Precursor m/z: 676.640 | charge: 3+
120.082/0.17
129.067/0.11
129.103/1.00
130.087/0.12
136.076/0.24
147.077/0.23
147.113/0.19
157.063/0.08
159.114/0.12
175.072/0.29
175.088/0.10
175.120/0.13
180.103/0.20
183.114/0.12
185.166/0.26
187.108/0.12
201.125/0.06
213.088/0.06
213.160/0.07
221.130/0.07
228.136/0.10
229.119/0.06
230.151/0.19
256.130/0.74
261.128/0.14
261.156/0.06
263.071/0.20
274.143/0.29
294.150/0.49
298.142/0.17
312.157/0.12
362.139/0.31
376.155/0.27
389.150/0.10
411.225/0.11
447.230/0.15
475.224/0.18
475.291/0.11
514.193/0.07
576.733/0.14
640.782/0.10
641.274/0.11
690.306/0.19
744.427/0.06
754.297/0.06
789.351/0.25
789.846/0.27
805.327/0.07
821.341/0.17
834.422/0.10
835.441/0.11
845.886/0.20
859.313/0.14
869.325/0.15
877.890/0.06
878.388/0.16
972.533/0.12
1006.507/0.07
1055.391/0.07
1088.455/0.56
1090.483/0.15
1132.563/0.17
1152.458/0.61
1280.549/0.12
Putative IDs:
1) SSVLM(ox)DVKPWDDETDM(ox)K - 99%
Mods: oxidation on M5 and oxidation on M16 | Formula: C85H134N20O33S2 | Theoretical neutral mass: 2026.8864 Da | Explained intensity: 65% | Bond coverage: 11 of 16 | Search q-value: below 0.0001 | Stretches of unproven order: M5-D6, D12-D15
Peak labels: 147.113 (y1 +K), 294.150 (y2 +M(ox)), 754.297 (y6), 869.325 (y7 +D), 1055.391 (y8 +W), 1152.458 (y9 +P), 576.733 (y9(2+)), 1280.549 (y10 +K), 640.782 (y10(2+)), 690.306 (y11(2+) +V), 821.341 (y13(2+) +M(ox)D), 877.890 (y14(2+) +L), 175.072 (b2 +SS), 274.143 (b3 +V), 129.103 (y1-H2O), 130.087 (y1-NH3), 230.151 (y2-CH4SO), 805.327 (y7-CH4SO), 1088.455 (y9-CH4SO), 789.351 (y13-CH4SO(2+)), 845.886 (y14-CH4SO(2+)), 157.063 (b2-H2O), 256.130 (b3-H2O), 147.077 (a2), 362.139 (int M(ox)DV), 376.155 (int LM(ox)D), 447.230 (int SVLM(ox)), 475.224 (int VLM(ox)D), 514.193 (int PWDD), 789.846 (y13-CH4SO(2+) M+1)

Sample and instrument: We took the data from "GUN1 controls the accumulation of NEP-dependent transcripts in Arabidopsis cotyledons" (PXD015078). Organism of origin: Arabidopsis thaliana. Conditions of this sample: strain: Col-0; genotype: wild type; material: seedlings (cotyledons); treatment: none (no lincomycin); time: 6 days after sowing; extract: soluble protein fraction. The digesting enzyme was trypsin. Spectrometer: Q Exactive.